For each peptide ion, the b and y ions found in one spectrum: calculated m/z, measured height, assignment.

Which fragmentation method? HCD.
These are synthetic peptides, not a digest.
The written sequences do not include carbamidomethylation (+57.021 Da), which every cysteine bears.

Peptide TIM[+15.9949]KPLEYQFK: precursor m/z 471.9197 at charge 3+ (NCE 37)
147.113:26 "y1";
215.139:19 "b2";
294.181:53 "y2";
362.174:3 "b3";
422.240:18 "y3";
462.745:19 "y7^2";
526.792:6 "y8^2";
585.303:45 "y4";
600.310:5 "y9^2";
714.346:28 "y5";
827.430:17 "y6";
829.449:2 "b7";
924.483:100 "y7";
1052.578:8 "y8"

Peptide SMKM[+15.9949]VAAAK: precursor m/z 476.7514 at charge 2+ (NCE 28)
147.113:100 "y1";
218.150:39 "y2";
219.080:16 "b2";
289.187:22 "y3";
347.175:10 "b3";
360.224:42 "y4";
367.715:75 "y7^2";
433.235:55 "y8^2";
459.293:46 "y5";
593.279:11 "b5";
606.328:58 "y6";
664.316:13 "b6";
734.423:59 "y7";
735.353:17 "b7";
806.390:24 "b8"

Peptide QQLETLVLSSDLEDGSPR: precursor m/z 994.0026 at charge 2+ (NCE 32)
175.119:6 "y1";
257.124:37 "b2";
272.172:14 "y2";
370.208:15 "b3";
416.225:64 "y4";
499.251:8 "b4";
531.252:14 "y5";
600.299:5 "b5";
660.295:9 "y6";
713.383:8 "b6";
773.379:29 "y7";
812.451:5 "b7";
888.406:10 "y8";
975.438:26 "y9";
1062.470:86 "y10";
1175.554:100 "y11";
1274.622:63 "y12";
1387.706:25 "y13";
1488.754:25 "y14";
1617.797:13 "y15";
1730.881:16 "y16"

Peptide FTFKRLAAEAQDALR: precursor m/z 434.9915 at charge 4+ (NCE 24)
175.119:23 "y1";
180.124:3 "y3^2";
237.637:4 "y4^2";
249.123:13 "b2";
288.203:47 "y2";
301.666:3 "y5^2";
355.534:7 "b9^3";
359.240:45 "y3";
379.213:1 "b10^3";
421.900:2 "b11^3";
432.758:3 "b7^2";
460.242:1 "b12^3";
468.277:15 "b8^2";
474.267:100 "y4";
524.287:6 "b4";
532.798:71 "b9^2";
568.317:72 "b10^2";
602.326:5 "y5";
632.346:12 "b11^2";
689.859:19 "b12^2";
864.509:1 "b7"

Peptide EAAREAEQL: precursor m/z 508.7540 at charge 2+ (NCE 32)
132.102:32 "y1";
201.087:10 "b2";
260.160:7 "y2";
314.656:2 "b6^2";
379.177:2 "b7^2";
428.225:8 "b4";
557.268:10 "b5";
628.305:23 "b6";
745.384:4 "y6";
757.348:100 "b7";
816.421:17 "y7";
885.406:36 "b8";
887.458:4 "y8"

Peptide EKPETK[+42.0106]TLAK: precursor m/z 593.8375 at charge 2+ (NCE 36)
147.113:15 "y1";
218.150:16 "y2";
258.145:3 "b2";
331.234:7 "y3";
355.198:8 "b3";
432.282:17 "y4";
465.269:63 "y8^2";
484.240:4 "b4";
529.316:6 "y9^2";
602.387:11 "y5";
703.435:37 "y6";
832.477:24 "y7";
929.530:100 "y8"

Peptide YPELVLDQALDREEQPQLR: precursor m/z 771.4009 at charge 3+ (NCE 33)
175.119:12 "y1";
261.123:19 "b2";
288.203:2 "y2";
390.166:21 "b3";
503.250:8 "b4";
513.314:11 "y4";
528.283:31 "y8^2";
585.797:3 "y9^2";
602.318:3 "b5";
641.373:11 "y5";
642.339:5 "y10^2";
677.857:8 "y11^2";
741.887:65 "y12^2";
770.416:5 "y6";
799.400:41 "y13^2";
830.429:1 "b7";
855.942:100 "y14^2";
899.458:5 "y7";
900.444:2 "b15^2";
905.476:95 "y15^2";
962.018:88 "y16^2";
1026.540:81 "y17^2";
1055.559:3 "y8";
1075.066:24 "y18^2";
1170.586:1 "y9";
1283.670:2 "y10"

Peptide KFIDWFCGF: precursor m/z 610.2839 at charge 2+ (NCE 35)
166.086:99 "y1";
223.108:100 "y2";
276.171:11 "b2";
383.138:76 "y3";
389.255:34 "b3";
504.282:27 "b4";
530.207:13 "y4";
690.361:46 "b5";
837.429:37 "b6";
997.460:16 "b7";
1054.481:13 "b8"